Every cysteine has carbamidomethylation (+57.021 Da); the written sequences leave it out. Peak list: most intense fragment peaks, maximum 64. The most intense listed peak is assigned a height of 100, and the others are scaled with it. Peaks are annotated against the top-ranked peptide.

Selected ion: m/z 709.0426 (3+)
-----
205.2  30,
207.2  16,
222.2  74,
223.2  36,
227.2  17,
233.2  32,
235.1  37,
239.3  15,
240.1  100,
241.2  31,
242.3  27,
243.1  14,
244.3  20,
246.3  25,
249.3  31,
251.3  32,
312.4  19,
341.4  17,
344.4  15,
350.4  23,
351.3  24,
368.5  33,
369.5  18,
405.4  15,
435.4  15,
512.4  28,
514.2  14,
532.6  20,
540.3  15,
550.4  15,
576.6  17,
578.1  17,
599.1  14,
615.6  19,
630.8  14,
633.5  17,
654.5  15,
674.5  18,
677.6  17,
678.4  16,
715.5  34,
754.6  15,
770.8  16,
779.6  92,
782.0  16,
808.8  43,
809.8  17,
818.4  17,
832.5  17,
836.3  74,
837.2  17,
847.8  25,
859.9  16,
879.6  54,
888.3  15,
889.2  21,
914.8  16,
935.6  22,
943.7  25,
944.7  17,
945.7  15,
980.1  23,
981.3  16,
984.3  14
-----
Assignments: 633.5: y10(2+) | 779.6: y12(2+) +EY | 836.3: y13(2+) +L | 879.6: y14(2+) +S | 943.7: y15(2+) +Q | 240.1: b2 +(pyro)-QK | 368.5: b3 +Q | 244.3: y2-H2O | 222.2: b2-H2O | 350.4: b3-H2O | 351.3: b3-NH3 | 550.4: b5-H2O | 512.4: y4 or y8(2+)
Likeliest peptide: (pyro)-QKQSLEYLEQVRQHLSR, near certain, 98%
Mods: cyclisation to pyroglutamate on the N-terminus | Chemical formula: C92H149N29O29 | Theoretical neutral mass: 2124.1076 Da | Precursor error: -0.8 ppm | Backbone bonds with an ion: 5 of 16 | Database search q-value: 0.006 | Measured neutral mass: 2124.106 Da

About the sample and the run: Sample source (organism): Gallus gallus. The digest was prepared with trypsin. Tandem mass spectra were obtained on LTQ Orbitrap Velos. Fragment tolerance: 0.5 m/z.